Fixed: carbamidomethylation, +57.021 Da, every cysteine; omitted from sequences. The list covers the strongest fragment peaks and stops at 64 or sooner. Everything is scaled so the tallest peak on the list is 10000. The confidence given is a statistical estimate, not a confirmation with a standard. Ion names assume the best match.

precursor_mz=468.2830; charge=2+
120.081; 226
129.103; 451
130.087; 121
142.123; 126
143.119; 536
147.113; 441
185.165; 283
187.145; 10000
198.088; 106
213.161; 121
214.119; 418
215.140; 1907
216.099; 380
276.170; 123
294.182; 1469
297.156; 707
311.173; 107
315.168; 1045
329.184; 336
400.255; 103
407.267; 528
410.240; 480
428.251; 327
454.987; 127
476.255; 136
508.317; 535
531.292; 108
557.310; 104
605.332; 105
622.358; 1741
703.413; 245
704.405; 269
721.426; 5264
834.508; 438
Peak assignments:
147.113,y1 +K
294.182,y2 +F
407.267,y3 +L
508.317,y4 +T
622.358,y5 +N
721.426,y6 +V
834.508,y7 +L
215.140,b2 +TL
428.251,b4 +VN
129.103,y1-H2O
130.087,y1-NH3
276.170,y2-H2O
605.332,y5-NH3
703.413,y6-H2O
704.405,y6-NH3
410.240,b4-H2O
187.145,a2
400.255,a4
185.165,internal LV-CO
198.088,internal NT-H2O
213.161,internal LV
214.119,internal VN
216.099,internal NT
297.156,internal VNT-H2O
311.173,internal NTL-H2O
315.168,internal VNT
329.184,internal NTL
476.255,internal NTLF
120.081,imm(F)
Putative peptide: TLVNTLFK (prob. 0.99)
Formula: C44H74N10O12
Precursor mass error: +2.9 ppm
Intensity explained: 97%
Bonds covered: 7 of 7
Protein: Neuronal-specific septin-3 (SEPTIN3, Q9UH03)
Protein's organism: Homo sapiens
Measured neutral mass: 934.551 Da

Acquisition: Material from Homo sapiens was analysed. Spectra were acquired by HCD fragmentation.